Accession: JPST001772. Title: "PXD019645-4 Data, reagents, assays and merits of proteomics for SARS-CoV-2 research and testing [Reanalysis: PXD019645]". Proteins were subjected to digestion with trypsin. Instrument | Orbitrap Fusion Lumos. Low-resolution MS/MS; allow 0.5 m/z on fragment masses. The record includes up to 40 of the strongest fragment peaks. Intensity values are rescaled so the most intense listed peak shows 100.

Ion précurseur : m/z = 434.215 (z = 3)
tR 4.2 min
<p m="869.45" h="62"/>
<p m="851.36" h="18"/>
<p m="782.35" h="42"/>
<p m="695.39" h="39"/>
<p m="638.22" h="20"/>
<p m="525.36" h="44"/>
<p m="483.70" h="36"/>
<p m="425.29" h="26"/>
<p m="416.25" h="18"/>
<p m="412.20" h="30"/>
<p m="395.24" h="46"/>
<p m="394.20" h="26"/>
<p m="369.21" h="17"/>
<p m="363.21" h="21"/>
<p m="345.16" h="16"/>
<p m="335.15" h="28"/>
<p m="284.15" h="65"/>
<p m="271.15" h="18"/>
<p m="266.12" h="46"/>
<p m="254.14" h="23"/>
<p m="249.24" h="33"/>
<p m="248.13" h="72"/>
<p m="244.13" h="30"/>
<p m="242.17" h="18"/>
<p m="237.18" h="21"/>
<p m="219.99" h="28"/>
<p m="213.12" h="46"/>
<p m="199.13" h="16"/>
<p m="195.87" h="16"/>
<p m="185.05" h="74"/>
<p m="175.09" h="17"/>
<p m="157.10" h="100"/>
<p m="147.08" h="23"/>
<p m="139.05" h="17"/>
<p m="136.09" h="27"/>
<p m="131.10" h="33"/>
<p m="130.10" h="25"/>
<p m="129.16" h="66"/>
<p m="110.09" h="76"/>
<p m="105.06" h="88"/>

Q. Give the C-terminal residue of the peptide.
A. That is lysine (K).

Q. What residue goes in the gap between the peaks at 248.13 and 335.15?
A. That is a gap of 87.02, so it matches serine (S) (residue mass 87.03).

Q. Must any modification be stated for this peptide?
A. Yes, record carbamidomethylation on C2.

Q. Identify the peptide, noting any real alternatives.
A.
* SC(cam)SPSSGIIQHK - 99%

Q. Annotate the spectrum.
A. {"imm(H)": 110.09, "y1-H2O": 129.16, "y1": 147.08, "a2": 219.99, "b2": 248.13, "y2-H2O": 266.12, "y2": 284.15, "b3": 335.15, "y3-H2O": 394.20, "y3": 412.20, "y9++": 483.70, "y4": 525.36, "y6": 695.39, "y7": 782.35, "y8": 869.45}

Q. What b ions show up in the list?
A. b2 and b3.